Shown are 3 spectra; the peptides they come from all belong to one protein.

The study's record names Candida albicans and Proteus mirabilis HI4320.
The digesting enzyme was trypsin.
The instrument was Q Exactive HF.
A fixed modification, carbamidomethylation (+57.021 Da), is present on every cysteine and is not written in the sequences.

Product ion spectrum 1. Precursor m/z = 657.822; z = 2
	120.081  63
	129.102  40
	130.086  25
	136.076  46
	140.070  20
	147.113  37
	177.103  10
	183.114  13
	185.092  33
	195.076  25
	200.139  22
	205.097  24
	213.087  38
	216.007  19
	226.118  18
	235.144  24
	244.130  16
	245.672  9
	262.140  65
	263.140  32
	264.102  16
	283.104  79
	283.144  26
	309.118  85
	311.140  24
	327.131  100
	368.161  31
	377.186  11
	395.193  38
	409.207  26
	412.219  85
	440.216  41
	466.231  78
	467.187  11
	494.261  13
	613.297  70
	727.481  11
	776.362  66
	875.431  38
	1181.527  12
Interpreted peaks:
327.131,b3
412.219,a4
309.118,b3-H2O
466.231,y4
613.297,y5
776.362,y6
262.140,y2
120.081,F immonium
136.076,Y immonium
440.216,b4
129.102,y1-H2O
875.431,y7
213.087,b2
147.113,y1
185.092,a2
263.140,int(VY)
368.161,int(YFG)
409.207,y3
283.144,int(YF-CO)
195.076,b2-H2O
130.086,y1-NH3
205.097,int(FG)
235.144,int(VY-CO)
311.140,int(YF)
244.130,y2-H2O
177.103,int(FG-CO)
Ranked matches:
#1 [-17.0265]-QTNIVYFGFDK, 0.99

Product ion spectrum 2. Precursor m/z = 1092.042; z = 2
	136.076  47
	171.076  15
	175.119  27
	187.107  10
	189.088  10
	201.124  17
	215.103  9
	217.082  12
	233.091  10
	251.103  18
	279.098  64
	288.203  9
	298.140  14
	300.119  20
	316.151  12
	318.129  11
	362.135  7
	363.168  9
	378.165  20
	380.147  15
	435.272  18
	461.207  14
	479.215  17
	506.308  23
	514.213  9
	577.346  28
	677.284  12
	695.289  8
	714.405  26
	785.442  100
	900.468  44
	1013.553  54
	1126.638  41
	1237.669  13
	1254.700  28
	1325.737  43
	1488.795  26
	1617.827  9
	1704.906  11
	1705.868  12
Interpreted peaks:
785.442,y7
279.098,b2
1013.553,y9
136.076,Y immonium
900.468,y8
1325.737,y12
1126.638,y10
577.346,y5
1254.700,y11
175.119,y1
714.405,y6
1488.795,y13
506.308,y4
378.165,b3
300.119,int(TSE-H2O)
435.272,y3
251.103,a2
479.215,b4
201.124,int(VT)
380.147,int(SEY)
171.076,int(TS-H2O)
298.140,int(DVT-H2O)
461.207,b4-H2O
1237.669,y11-NH3
677.284,b6-H2O
217.082,int(SE)
316.151,int(DVT)
318.129,int(TSE)
189.088,int(TS)
187.107,int(DV-CO)
288.203,y2
215.103,int(DV)
363.168,int(YAQ)
1617.827,y14
695.289,b6
362.135,int(SEY-H2O)
Ranked matches:
#1 YDVTSEYAQLLDAHAAFLR, 0.99

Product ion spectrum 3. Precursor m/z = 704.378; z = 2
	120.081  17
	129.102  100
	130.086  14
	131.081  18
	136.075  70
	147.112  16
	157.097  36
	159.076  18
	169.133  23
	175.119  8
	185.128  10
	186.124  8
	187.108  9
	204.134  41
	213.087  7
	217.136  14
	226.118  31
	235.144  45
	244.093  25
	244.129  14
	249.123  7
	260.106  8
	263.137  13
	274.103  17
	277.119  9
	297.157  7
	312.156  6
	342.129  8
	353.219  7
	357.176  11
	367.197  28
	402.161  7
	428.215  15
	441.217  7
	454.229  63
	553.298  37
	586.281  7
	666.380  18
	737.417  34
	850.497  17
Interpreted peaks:
129.102,a2
136.075,Y immonium
454.229,y4
204.134,y2
553.298,y5
157.097,b2
737.417,y7
226.118,b3-H2O
367.197,y3
244.093,int(DQ)
131.081,int(SA-CO)
159.076,int(SA)
666.380,y6
274.103,int(SAD)
850.497,y8
147.112,y1
428.215,int(ADQL)
244.129,b3
130.086,y1-NH3
357.176,int(DQL)
185.128,int(LA)
187.108,y2-NH3
186.124,y2-H2O
297.157,b4-H2O
402.161,int(SADQ)
Ranked matches:
#1 GVSADQLAIVSYGK, 0.99

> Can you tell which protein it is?
Peptidoglycan-associated lipoprotein (pal, B4ESS5, Proteus mirabilis).

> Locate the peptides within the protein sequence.
QTNIVYFGFDK (59-69), YDVTSEYAQLLDAHAAFLR (70-88), GVSADQLAIVSYGK (129-142).

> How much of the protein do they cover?
That is 44 of 165 residues, so 27%.